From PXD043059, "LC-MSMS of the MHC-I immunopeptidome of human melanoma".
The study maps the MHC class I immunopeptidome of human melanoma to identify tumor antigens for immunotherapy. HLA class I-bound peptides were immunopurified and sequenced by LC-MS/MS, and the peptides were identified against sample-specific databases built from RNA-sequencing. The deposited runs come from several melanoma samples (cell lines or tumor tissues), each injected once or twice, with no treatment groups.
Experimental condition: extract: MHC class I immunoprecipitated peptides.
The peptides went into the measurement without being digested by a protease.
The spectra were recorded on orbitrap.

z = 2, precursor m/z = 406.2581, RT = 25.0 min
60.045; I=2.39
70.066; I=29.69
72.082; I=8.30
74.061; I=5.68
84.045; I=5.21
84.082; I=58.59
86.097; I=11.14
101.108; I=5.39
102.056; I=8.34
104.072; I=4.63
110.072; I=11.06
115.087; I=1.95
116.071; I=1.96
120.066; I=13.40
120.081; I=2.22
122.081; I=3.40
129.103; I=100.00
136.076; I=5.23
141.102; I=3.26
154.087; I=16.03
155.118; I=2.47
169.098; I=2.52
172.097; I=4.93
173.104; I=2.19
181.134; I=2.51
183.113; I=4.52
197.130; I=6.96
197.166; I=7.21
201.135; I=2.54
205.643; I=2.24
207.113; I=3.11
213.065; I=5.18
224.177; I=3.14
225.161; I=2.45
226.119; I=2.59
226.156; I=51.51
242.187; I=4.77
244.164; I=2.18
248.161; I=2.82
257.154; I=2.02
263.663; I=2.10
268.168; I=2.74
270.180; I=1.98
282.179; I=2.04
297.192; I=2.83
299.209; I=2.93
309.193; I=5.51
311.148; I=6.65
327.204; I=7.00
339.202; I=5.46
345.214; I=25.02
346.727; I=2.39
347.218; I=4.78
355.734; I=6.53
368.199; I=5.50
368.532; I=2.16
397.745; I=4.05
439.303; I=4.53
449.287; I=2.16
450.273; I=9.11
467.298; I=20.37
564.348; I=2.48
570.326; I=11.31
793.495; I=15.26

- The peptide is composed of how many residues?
  8 residues long.

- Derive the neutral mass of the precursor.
  Applying (m/z − 1.00728) × 2 yields 810.502 Da.

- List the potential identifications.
  KLGPAPKT
P(correct): 0.98

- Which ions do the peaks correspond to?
  70.066 P immonium, 74.061 T immonium, 84.082 K-NH3 immonium, 86.097 L/I immonium, 101.108 a1+, 102.056 y1-H2O+, 120.066 y1+, 224.177 b2-H2O+, 225.161 b2-NH3+, 226.119 internal GPA, 242.187 b2+, 248.161 y2+, 257.154 y5++, 268.168 internal LGP, 282.179 b3-NH3+, 297.192 internal APK, 299.209 b3+, 327.204 y3-H2O+, 339.202 internal LGPA, 345.214 y3+, 346.727 b7++, 397.745 parent-NH3++, 439.303 a5+, 449.287 b5-H2O+, 450.273 b5-NH3+, 467.298 b5+, 564.348 b6+, 570.326 y6+

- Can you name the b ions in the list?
  b2, b3, b5, b6 and b7.

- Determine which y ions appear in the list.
  y1, y2, y3, y5 and y6.